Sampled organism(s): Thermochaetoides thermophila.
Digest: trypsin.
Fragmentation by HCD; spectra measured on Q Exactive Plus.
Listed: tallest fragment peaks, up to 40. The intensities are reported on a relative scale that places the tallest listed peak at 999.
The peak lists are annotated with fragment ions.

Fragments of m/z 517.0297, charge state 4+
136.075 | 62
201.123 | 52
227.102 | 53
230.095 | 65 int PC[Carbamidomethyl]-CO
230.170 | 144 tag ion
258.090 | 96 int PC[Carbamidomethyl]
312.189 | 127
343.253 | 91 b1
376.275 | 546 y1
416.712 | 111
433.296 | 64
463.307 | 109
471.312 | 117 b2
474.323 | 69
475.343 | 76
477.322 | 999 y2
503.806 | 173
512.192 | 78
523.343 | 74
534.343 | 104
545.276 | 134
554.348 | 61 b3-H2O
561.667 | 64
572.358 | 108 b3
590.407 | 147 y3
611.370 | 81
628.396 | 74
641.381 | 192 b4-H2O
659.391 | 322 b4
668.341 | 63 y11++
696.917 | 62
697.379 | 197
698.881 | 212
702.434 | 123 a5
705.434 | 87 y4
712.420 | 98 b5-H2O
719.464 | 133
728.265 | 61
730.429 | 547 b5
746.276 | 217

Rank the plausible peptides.
[TMT6plex]-LQTSAPC[Carbamidomethyl]GGGTTDITK[TMT6plex] [near certain]

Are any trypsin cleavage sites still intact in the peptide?
No missed cleavages.

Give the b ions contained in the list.
b1, b2, b3, b4 and b5.

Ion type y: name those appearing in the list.
y1, y2, y3, y4 and y11.

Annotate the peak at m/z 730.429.
m/z 730.429 represents b5, namely the first 5 residues (LQTSA), charge 1+.